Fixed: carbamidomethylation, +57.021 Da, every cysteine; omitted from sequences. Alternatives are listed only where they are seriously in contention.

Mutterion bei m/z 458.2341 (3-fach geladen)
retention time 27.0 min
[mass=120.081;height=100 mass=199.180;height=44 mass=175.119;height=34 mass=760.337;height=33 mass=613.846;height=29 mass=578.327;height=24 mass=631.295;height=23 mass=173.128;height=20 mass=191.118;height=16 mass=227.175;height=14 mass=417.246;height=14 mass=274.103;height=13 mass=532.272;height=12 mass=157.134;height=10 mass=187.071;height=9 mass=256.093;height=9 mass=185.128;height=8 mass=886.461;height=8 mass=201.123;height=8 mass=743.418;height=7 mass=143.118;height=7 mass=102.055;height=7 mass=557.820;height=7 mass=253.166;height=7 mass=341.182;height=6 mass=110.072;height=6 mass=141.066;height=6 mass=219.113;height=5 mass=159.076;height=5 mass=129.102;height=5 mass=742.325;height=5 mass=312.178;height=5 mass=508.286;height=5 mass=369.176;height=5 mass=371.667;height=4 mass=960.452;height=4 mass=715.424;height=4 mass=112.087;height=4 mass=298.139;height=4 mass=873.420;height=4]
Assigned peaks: 175.119 (y1), 312.178 (y2), 631.295 (y5), 760.337 (y6), 873.420 (y7), 960.452 (y8), 227.175 (b2), 742.325 (y6-H2O), 371.667 (y6-H2O++), 199.180 (a2), 157.134 (internal-LA-CO), 159.076 (internal-AD-CO), 173.128 (internal-SI-CO), 185.128 (internal-LA), 187.071 (internal-AD), 201.123 (internal-SI), 256.093 (internal-ADS-H2O), 274.103 (internal-ADS), 102.055 (imm(E)), 110.072 (imm(H)), 112.087 (imm(R-NH3)), 120.081 (imm(F))
Top hit: ILADSIEGDFHR [firm]
PTMs: none
Explained intensity: 68%
Another precursor seems to contribute: FALRPSAVDLER, 3+, precursor 458.59. Ions: 219.113 (b2), 417.246 (y3), 532.272 (y4), 743.418 (b7), 886.461 (y8)

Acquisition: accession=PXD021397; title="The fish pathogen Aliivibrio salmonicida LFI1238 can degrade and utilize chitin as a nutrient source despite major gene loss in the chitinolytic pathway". Sample source (organism): Aliivibrio salmonicida LFI1238. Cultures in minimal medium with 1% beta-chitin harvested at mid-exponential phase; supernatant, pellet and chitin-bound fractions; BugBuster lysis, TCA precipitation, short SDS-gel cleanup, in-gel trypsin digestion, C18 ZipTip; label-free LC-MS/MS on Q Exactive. For digestion, trypsin was used. Instrument = Q Exactive; fragmentation = HCD.